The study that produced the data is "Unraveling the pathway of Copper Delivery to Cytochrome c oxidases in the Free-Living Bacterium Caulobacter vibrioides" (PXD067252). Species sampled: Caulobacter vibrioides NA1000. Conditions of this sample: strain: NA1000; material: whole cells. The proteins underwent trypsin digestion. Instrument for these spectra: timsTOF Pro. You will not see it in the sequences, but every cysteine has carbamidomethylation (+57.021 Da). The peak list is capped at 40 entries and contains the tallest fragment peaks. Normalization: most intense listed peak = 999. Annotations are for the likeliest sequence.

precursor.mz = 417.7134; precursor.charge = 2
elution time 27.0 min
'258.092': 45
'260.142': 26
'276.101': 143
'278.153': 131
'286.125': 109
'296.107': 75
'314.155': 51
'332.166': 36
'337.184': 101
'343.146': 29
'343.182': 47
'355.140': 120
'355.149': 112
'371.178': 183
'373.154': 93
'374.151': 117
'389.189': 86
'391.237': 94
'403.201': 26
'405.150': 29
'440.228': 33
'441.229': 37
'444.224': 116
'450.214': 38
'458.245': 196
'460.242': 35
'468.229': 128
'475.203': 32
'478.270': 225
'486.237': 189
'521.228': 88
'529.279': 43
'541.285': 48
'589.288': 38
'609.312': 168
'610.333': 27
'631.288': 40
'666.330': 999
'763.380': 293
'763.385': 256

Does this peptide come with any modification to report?
None.

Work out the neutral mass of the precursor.
833.412 Da, which is the difference m/z − 1.00728 multiplied by 2.

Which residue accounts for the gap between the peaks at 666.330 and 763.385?
Peak-to-peak difference 97.055; matches proline (P), residue mass 97.053.

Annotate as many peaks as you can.
| m/z | ion |
|---|---|
| 258.092 | GMS-H2O internal |
| 260.142 | y2-H2O |
| 276.101 | GMS internal |
| 278.153 | y2 |
| 314.155 | MSL-H2O internal |
| 332.166 | MSL internal |
| 373.154 | PGMS internal |
| 391.237 | y3 |
| 478.270 | y4 |
| 486.237 | PGMSL internal |
| 609.312 | y5 |
| 666.330 | y6 |
| 763.385 | y7 |

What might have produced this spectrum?
APGMSLMK
Assignment confidence: very strong, 99%

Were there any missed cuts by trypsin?
No missed sites.